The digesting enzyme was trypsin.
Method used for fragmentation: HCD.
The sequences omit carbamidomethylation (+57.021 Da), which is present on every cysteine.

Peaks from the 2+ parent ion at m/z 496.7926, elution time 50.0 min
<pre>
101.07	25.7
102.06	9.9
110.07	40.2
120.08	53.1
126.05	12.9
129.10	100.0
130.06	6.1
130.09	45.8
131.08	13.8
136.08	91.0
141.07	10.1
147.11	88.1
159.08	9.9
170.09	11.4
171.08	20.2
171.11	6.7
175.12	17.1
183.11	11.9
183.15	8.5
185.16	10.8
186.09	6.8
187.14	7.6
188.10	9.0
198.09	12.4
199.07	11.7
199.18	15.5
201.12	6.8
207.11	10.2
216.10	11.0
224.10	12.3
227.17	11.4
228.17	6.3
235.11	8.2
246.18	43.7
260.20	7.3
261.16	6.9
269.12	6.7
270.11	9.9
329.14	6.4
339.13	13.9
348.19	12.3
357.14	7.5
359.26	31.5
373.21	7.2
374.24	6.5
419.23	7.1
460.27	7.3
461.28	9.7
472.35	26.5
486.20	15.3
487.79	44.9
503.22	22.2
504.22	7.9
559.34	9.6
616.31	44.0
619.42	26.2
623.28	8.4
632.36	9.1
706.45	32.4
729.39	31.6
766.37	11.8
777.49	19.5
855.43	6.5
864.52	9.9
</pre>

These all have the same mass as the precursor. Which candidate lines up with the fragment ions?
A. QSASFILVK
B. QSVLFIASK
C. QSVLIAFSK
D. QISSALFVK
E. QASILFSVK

The answer is A, QSASFILVK.

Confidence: near certain, 99%
Assigned peaks:
129.10,y1-H2O
147.11,y1
120.08,imm(F)
130.09,y1-NH3
487.79,precursor-H2O++
616.31,b6-H2O
246.18,y2
706.45,y6
729.39,b7-H2O
359.26,y3
472.35,y4
619.42,y5
101.07,a1
503.22,b5-H2O
777.49,y7
199.18,internal IL-CO
131.08,internal SA-CO
198.09,b2-H2O
348.19,internal SFI
199.07,b2-NH3
227.17,internal IL
216.10,b2
207.11,internal SF-CO
141.07,internal SA-H2O
159.08,internal SA
864.52,y8
270.11,b3-NH3
461.28,internal SFIL
188.10,a2
235.11,internal SF
357.14,b4-NH3
419.23,internal ASFI
261.16,internal FI
269.12,b3-H2O
374.24,internal FIL
228.17,y2-H2O